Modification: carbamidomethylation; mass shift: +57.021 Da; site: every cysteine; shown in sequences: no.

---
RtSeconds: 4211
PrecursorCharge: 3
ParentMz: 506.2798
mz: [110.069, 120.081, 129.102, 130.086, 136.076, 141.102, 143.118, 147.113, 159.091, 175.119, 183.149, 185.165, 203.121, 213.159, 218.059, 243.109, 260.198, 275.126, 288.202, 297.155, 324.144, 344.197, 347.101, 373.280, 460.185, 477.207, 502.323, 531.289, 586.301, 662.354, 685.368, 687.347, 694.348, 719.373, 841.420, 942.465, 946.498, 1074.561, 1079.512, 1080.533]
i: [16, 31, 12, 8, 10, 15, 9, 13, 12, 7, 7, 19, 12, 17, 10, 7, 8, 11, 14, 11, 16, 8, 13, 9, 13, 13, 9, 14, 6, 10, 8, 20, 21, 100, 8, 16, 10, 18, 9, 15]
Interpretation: VLMVGAGGIGCELLK
Est. probability: 0.99
Other contenders: nothing close
PTMs: only the fixed ones
Formula: C66H117N17O19S2
Calculated monoisotopic mass: 1515.8153 Da
Matched intensity: 49%
Bonds covered: 11 of 14
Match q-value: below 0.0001
Protein match: Ubiquitin-activating enzyme E1-like (SMACR_07257, A0A8S8ZMW9)
Protein positions: 52-66
Neutral mass: 1515.818 Da
Residues the ladder does not order: V1-L2, G5-A6
What each peak is:
ion	m/z
y1-H2O	129.102
y1-NH3	130.086
y1	147.113
a2	185.165
b2	213.159
internal GC	218.059
internal GAGG	243.109
y2	260.198
b3	344.197
internal GCE	347.101
y3	373.280
internal IGCE	460.185
y4	502.323
y5	662.354
b8	685.368
y6	719.373
y9	946.498
y11	1074.561

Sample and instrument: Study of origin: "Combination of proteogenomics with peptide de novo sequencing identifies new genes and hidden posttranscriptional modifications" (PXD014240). In terms of species, the sample is from Sordaria macrospora. Sample details: strain: R19027 (wild type); genotype: wild type; genome: PRJNA391581; material: mycelium; time: 7 days; medium: BMM liquid medium; method: trypsin digestion, pH 8. Proteolytic enzyme: trypsin.